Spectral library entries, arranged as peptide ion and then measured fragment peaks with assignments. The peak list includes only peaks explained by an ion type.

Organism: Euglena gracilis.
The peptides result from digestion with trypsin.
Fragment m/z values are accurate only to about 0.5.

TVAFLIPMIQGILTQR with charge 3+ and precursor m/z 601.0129
(201.08,8) b2
(404.20,8) y3
(408.21,11) y7^2
(465.24,7) y8^2
(504.28,11) a5
(514.27,15) b5-H2O
(517.28,60) y4
(518.28,9) y4 iso1
(532.28,21) b5
(578.81,16) y10^2
(617.38,8) a6
(627.36,15) b6-H2O
(630.36,10) y5
(635.86,7) y11^2
(645.37,28) b6
(646.38,9) b6 iso1
(687.39,100) y6
(688.39,49) y6 iso1
(742.36,7) b7
(798.43,20) y7-NH3
(815.46,55) y7
(816.46,10) y7 iso1
(855.45,8) b8-H2O
(873.48,11) b8
(928.53,17) y8
(1156.65,18) y10
Confidence: 99%

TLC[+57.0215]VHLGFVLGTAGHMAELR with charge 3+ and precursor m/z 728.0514
(375.14,40) b3
(522.23,66) y10^2 or b15^3
(611.27,42) b5
(619.30,100) y5
(714.36,42) b14^2
(724.36,70) b6
(786.74,46) y15^2
(813.38,80) y7
(884.42,61) y8
(985.47,40) y9
Confidence: 99%

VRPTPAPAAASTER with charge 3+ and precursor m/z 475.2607
(401.67,20) y8^2
(405.18,5) y3
(454.25,34) b4
(485.72,4) y10^2
(492.21,17) y4
(563.25,50) y5
(564.26,6) y5 iso1
(594.34,9) a6
(605.27,6) b6-NH3
(622.34,100) b6
(623.34,42) b6 iso1
(634.29,66) y6
(635.28,5) y6 iso1
(705.33,23) y7
(706.32,6) y7 iso1
(790.44,19) b8
(802.38,28) y8
(803.39,16) y8 iso1
Confidence: 99%